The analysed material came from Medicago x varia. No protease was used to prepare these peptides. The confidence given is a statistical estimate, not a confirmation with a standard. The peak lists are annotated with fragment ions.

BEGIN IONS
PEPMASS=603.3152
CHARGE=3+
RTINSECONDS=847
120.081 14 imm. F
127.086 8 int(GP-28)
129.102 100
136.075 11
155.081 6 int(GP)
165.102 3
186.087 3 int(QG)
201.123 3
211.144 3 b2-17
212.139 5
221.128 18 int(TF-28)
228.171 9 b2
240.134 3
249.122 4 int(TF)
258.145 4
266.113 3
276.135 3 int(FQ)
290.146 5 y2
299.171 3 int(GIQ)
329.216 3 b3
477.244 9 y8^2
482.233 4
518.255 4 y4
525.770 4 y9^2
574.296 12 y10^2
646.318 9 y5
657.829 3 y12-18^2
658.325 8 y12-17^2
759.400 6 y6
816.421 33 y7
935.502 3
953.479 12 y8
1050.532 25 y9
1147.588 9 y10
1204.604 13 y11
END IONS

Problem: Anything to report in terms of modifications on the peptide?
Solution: No modifications to list.

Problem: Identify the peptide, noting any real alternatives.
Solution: VKTFQGPPHGIQVERD
Confidence: very likely, 90%
Runners-up: none

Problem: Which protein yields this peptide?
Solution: Ribulose bisphosphate carboxylase large chain (MTR_7g021770, A2Q5A2, Medicago truncatula), residues 145 to 160; number of other genes with the same peptide: 8.

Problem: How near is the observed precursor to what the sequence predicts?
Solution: With a calculated m/z of 603.3198, the error comes to -7.7 ppm.